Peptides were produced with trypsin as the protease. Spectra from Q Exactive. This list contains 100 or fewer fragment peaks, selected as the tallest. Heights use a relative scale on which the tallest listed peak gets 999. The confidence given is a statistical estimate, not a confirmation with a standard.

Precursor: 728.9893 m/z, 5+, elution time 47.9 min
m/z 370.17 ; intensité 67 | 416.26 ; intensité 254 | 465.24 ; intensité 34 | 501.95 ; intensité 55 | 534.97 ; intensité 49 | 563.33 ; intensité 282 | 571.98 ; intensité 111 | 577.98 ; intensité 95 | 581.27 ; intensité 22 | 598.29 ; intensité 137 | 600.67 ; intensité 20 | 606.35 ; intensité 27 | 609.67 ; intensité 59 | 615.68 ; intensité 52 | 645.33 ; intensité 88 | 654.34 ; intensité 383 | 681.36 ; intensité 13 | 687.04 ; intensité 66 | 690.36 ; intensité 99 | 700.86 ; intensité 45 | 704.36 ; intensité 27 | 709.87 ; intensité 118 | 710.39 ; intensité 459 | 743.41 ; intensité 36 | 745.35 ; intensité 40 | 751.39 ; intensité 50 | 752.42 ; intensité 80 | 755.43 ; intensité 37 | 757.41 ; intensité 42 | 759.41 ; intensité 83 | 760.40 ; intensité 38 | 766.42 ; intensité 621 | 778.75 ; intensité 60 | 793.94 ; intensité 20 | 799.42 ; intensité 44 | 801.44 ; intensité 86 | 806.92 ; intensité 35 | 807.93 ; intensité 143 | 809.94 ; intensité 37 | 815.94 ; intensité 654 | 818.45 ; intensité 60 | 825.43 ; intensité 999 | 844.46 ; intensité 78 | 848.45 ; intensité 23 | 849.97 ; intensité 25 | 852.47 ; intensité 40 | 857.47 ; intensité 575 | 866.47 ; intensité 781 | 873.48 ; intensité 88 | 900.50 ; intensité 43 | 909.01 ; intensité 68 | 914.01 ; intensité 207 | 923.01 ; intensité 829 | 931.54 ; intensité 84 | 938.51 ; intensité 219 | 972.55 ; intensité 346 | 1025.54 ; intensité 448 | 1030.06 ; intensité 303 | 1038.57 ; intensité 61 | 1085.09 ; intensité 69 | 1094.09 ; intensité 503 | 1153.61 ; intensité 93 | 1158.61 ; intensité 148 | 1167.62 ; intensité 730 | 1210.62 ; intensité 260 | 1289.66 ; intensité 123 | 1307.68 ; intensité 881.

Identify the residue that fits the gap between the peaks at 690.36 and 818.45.
Observed difference: 128.09. Matching residue: lysine (K). Residue mass: 128.09.

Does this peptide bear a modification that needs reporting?
Modifications to report: none.

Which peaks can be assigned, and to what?
m/z 416.26: y4
m/z 563.33: y5
m/z 577.98: b15+++
m/z 598.29: internal PGQSID
m/z 615.68: b16+++
m/z 654.34: y12++
m/z 687.04: b18+++
m/z 690.36: b6
m/z 700.86: b12-H2O++
m/z 709.87: b12++
m/z 757.41: b13-H2O++
m/z 766.42: b13++
m/z 778.75: b20+++
m/z 815.94: b14++
m/z 818.45: b7
m/z 825.43: y7
m/z 857.47: b15-H2O++
m/z 866.47: b15++
m/z 914.01: b16-H2O++
m/z 923.01: b16++
m/z 931.54: b8
m/z 938.51: y8
m/z 972.55: b17++
m/z 1025.54: y9
m/z 1030.06: b18++
m/z 1085.09: b19-H2O++
m/z 1094.09: b19++
m/z 1153.61: y10
m/z 1158.61: b20-H2O++
m/z 1167.62: b20++
m/z 1210.62: y11
m/z 1289.66: y12-H2O
m/z 1307.68: y12

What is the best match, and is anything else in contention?
GIFRTDKIKDEDIVTLVDQFPGQSIDFFGALR
Chance of being right: 99%
Other contenders: none in contention

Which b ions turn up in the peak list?
b6, b7, b8, b12, b13, b14, b15, b16, b17, b18, b19 and b20.

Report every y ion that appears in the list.
y4, y5, y7, y8, y9, y10, y11 and y12.

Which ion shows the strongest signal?
m/z: 825.43 | Ion: y7 | Description: the last 7 residues (DFFGALR), charge 1+